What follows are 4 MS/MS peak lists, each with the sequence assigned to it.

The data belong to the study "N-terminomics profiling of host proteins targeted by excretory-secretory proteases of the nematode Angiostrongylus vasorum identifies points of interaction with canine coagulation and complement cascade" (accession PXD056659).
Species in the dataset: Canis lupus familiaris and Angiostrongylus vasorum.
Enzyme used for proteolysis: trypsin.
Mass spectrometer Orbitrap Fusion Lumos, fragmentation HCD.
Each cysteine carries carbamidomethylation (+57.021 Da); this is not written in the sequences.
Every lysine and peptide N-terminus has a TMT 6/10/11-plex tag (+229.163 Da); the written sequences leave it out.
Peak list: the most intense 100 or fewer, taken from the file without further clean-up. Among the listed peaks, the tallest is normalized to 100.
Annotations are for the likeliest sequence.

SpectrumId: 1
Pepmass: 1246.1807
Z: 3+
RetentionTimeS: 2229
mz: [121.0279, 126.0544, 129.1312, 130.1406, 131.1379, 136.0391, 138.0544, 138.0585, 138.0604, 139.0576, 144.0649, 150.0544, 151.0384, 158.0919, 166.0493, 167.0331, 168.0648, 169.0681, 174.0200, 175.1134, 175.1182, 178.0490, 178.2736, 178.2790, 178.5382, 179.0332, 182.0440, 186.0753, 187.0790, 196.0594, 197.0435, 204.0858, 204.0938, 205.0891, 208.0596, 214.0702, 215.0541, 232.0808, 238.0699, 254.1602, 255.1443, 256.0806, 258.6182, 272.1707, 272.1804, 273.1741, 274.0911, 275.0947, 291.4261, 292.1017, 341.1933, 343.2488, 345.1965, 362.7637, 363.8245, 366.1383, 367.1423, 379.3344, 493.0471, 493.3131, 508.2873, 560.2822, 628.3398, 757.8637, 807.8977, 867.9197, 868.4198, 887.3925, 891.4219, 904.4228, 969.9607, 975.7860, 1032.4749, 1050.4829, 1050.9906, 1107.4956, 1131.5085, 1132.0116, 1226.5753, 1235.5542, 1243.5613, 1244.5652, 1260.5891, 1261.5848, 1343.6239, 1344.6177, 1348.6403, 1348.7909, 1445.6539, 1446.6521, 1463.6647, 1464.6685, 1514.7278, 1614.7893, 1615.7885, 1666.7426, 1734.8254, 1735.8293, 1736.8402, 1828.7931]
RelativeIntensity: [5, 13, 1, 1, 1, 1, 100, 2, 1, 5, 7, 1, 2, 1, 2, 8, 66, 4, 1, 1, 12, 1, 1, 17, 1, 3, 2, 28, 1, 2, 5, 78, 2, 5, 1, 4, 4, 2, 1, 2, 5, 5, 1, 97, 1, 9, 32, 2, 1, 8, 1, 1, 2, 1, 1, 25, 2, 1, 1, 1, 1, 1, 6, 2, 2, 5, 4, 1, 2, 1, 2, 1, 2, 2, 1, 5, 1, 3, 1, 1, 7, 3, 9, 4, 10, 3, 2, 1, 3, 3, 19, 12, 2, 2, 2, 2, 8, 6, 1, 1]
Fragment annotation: {"175.1182": "y1", "272.1707": "y2", "628.3398": "y5", "345.1965": "b1", "560.2822": "b3", "904.4228": "b6", "1032.4749": "b7", "1260.5891": "b9", "158.0919": "y1-NH3", "254.1602": "y2-H2O", "255.1443": "y2-NH3", "887.3925": "b6-NH3", "1243.5613": "b9-NH3", "138.0544": "HexNAc fragment", "144.0649": "HexNAc fragment", "168.0648": "HexNAc-2H2O", "186.0753": "HexNAc-H2O", "204.0858": "HexNAc", "274.0911": "NeuAc-H2O", "292.1017": "NeuAc", "366.1383": "HexHexNAc", "867.9197": "Y1++", "1050.4829": "Y3++", "1131.5085": "Y4++", "1734.8254": "Y1", "129.1312": "reporter", "130.1406": "reporter", "131.1379": "reporter", "139.0576": "HexNAc fragment iso1", "169.0681": "HexNAc-2H2O iso1", "187.0790": "HexNAc-H2O iso1", "205.0891": "HexNAc iso1", "273.1741": "y2 iso1", "275.0947": "NeuAc-H2O iso1", "367.1423": "HexHexNAc iso1", "868.4198": "Y1++ iso1", "1050.9906": "Y3++ iso1", "1132.0116": "Y4++ iso1", "1244.5652": "b9-NH3 iso1", "1261.5848": "b9 iso1", "1735.8293": "Y1 iso1", "1736.8402": "Y1 iso2"}
What it could be:
  DTN(HexNAc4Hex5NeuAc2)QTDQIDPR (probable, 90%)

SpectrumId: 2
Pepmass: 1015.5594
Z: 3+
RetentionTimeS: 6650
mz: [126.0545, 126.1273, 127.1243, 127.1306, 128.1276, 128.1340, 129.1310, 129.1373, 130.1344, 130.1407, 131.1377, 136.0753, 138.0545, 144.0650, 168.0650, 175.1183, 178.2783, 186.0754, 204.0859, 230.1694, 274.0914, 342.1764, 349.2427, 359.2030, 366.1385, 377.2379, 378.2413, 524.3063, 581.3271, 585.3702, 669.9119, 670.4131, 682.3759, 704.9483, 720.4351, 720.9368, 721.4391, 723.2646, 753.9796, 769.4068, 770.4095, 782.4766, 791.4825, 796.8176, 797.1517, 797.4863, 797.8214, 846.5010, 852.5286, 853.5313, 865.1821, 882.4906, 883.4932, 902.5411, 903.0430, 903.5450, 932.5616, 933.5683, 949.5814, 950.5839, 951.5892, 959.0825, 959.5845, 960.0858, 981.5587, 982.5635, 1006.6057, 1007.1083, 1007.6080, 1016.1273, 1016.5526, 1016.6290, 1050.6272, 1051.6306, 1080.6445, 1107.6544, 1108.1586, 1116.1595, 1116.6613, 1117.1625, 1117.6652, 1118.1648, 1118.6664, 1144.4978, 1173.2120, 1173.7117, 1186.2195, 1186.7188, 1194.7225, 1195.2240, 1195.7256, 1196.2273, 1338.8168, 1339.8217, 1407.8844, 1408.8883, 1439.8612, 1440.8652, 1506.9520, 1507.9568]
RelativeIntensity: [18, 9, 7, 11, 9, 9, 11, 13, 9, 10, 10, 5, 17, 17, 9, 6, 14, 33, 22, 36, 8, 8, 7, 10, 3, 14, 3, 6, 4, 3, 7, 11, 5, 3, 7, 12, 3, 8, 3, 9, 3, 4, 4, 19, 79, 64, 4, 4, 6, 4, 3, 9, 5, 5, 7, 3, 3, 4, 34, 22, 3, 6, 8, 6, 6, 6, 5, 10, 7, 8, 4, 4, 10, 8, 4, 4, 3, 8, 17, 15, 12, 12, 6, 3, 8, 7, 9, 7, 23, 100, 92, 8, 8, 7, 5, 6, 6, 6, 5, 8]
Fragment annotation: {"175.1183": "y1", "359.2030": "y3", "585.3702": "y5", "852.5286": "y8", "949.5814": "y9", "1050.6272": "y10", "1407.8844": "y11", "1506.9520": "y12", "753.9796": "y12++", "1006.6057": "y17++", "377.2379": "b1", "524.3063": "b2", "581.3271": "b3", "682.3759": "b4", "769.4068": "b5", "882.4906": "b6", "981.5587": "b7", "1338.8168": "b8", "669.9119": "b8++", "1439.8612": "b9", "720.4351": "b9++", "902.5411": "b13++", "959.0825": "b14++", "342.1764": "y3-NH3", "932.5616": "y9-NH3", "1007.1083": "b15-NH3++", "349.2427": "a1", "138.0545": "HexNAc fragment", "144.0650": "HexNAc fragment", "168.0650": "HexNAc-2H2O", "186.0754": "HexNAc-H2O", "204.0859": "HexNAc", "274.0914": "NeuAc-H2O", "366.1385": "HexHexNAc", "796.8176": "Y0+++", "1194.7225": "Y0++", "230.1694": "tag ion", "126.1273": "reporter", "127.1243": "reporter", "127.1306": "reporter", "128.1276": "reporter", "128.1340": "reporter", "129.1310": "reporter", "129.1373": "reporter", "130.1344": "reporter", "130.1407": "reporter", "131.1377": "reporter", "378.2413": "b1 iso1", "720.9368": "b9++ iso1", "721.4391": "b9++ iso2", "770.4095": "b5 iso1", "853.5313": "y8 iso1", "883.4932": "b6 iso1", "903.0430": "b13++ iso1", "903.5450": "b13++ iso2", "950.5839": "y9 iso1", "951.5892": "y9 iso2", "959.5845": "b14++ iso1", "960.0858": "b14++ iso2", "982.5635": "b7 iso1", "1007.6080": "b15-NH3++ iso1", "1051.6306": "y10 iso1", "1339.8217": "b8 iso1", "1408.8883": "y11 iso1", "1440.8652": "b9 iso1", "1507.9568": "y12 iso1"}
What it could be:
  FFGTSIVKTPPGILLPSR, carrying O-linked sugar of composition HexNAc1Hex1NeuAc1 (+656.228 Da) at an undetermined site (probable, 90%)

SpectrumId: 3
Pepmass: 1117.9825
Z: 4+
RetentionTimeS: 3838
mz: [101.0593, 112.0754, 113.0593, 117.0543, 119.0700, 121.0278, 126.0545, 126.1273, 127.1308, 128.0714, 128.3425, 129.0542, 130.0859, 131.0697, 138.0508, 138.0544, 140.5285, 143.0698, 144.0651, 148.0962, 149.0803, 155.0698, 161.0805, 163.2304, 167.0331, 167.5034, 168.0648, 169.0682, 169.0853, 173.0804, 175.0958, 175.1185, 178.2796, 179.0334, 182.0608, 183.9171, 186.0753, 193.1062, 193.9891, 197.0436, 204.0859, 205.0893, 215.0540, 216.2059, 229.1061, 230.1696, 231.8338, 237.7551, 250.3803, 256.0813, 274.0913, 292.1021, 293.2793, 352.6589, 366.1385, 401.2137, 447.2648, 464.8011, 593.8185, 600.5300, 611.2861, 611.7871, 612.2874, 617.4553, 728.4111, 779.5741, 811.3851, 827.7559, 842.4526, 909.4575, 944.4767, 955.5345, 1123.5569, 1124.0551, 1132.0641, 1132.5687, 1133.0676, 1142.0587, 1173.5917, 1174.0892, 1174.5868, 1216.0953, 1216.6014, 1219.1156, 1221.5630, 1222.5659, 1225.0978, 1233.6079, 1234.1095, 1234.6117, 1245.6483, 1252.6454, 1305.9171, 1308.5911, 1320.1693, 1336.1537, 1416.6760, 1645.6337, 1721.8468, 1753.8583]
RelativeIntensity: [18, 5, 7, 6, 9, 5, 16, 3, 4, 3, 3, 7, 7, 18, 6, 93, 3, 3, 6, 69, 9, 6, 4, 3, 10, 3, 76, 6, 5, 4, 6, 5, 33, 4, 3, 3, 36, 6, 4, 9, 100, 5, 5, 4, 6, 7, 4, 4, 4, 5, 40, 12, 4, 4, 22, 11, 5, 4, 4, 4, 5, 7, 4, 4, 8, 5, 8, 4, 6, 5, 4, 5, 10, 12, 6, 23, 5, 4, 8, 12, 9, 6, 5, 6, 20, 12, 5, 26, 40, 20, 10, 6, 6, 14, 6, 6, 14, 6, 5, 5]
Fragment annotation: {"175.1185": "y1", "401.2137": "y3", "811.3851": "y6", "1221.5630": "y10", "611.2861": "y10++", "1308.5911": "y11", "728.4111": "b6", "842.4526": "b7", "955.5345": "b8", "138.0544": "HexNAc fragment", "144.0651": "HexNAc fragment", "168.0648": "HexNAc-2H2O", "186.0753": "HexNAc-H2O", "204.0859": "HexNAc", "274.0913": "NeuAc-H2O", "292.1021": "NeuAc", "366.1385": "HexHexNAc", "1132.0641": "Y0++", "1233.6079": "Y1++", "230.1696": "tag ion", "126.1273": "reporter", "127.1308": "reporter", "169.0682": "HexNAc-2H2O iso1", "205.0893": "HexNAc iso1", "611.7871": "y10++ iso1", "612.2874": "y10++ iso2", "1132.5687": "Y0++ iso1", "1133.0676": "Y0++ iso2", "1222.5659": "y10 iso1", "1234.1095": "Y1++ iso1", "1234.6117": "Y1++ iso2"}
What it could be:
  SGGPTVN(HexNAc4Hex5NeuAc2)LSPPSEHCIPER picked at isotope +1 (probable, 90%)

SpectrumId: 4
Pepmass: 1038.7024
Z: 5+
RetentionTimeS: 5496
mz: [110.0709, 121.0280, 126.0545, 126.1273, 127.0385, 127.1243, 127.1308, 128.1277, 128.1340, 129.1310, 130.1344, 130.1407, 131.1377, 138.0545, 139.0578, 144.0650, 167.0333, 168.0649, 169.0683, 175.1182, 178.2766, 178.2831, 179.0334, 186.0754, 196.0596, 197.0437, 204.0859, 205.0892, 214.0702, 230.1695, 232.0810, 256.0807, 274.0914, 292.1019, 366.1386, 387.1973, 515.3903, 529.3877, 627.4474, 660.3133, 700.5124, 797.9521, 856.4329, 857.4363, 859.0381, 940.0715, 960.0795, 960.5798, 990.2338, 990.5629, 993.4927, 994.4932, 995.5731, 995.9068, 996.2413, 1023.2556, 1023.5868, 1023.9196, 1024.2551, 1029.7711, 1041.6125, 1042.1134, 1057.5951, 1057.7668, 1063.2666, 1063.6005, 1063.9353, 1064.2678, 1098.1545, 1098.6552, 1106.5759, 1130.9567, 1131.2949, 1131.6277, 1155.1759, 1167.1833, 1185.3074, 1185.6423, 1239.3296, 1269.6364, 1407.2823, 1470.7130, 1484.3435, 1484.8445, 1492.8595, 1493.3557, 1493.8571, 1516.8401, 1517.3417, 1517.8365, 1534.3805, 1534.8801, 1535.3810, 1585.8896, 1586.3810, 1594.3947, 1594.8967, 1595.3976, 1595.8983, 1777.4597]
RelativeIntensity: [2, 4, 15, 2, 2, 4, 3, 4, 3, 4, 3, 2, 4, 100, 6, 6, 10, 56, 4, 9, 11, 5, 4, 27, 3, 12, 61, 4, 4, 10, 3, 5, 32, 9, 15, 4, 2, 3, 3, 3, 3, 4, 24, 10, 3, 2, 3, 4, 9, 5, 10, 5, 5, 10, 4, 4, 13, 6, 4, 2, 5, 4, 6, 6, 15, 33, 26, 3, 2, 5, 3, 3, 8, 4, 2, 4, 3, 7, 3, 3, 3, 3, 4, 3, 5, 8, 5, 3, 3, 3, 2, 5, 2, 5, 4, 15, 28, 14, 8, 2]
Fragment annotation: {"175.1182": "y1", "387.1973": "y3", "660.3133": "y5", "856.4329": "y7", "993.4927": "y8", "1106.5759": "y9", "1269.6364": "y10", "1470.7130": "y12", "700.5124": "b2", "1057.7668": "b3", "529.3877": "b3++", "627.4474": "b5++", "940.0715": "b10++", "1029.7711": "a3", "138.0545": "HexNAc fragment", "144.0650": "HexNAc fragment", "168.0649": "HexNAc-2H2O", "186.0754": "HexNAc-H2O", "204.0859": "HexNAc", "274.0914": "NeuAc-H2O", "292.1019": "NeuAc", "366.1386": "HexHexNAc", "995.5731": "Y0+++", "1063.2666": "Y1+++", "1130.9567": "Y2+++", "1492.8595": "Y0++", "1594.3947": "Y1++", "110.0709": "imm H", "230.1695": "tag ion", "126.1273": "reporter", "127.1243": "reporter", "127.1308": "reporter", "128.1277": "reporter", "128.1340": "reporter", "129.1310": "reporter", "130.1344": "reporter", "130.1407": "reporter", "131.1377": "reporter", "139.0578": "HexNAc fragment iso1", "169.0683": "HexNAc-2H2O iso1", "205.0892": "HexNAc iso1", "857.4363": "y7 iso1", "994.4932": "y8 iso1", "995.9068": "Y0+++ iso1", "996.2413": "Y0+++ iso2", "1063.6005": "Y1+++ iso1", "1063.9353": "Y1+++ iso2", "1064.2678": "Y1+++ iso3", "1131.2949": "Y2+++ iso1", "1131.6277": "Y2+++ iso2", "1493.3557": "Y0++ iso1", "1493.8571": "Y0++ iso2", "1594.8967": "Y1++ iso1", "1595.3976": "Y1++ iso2", "1595.8983": "Y1++ iso3"}
What it could be:
  LKKPVN(HexNAc4Hex5NeuAc2)FSNYIHPVCLPDR (probable, 90%)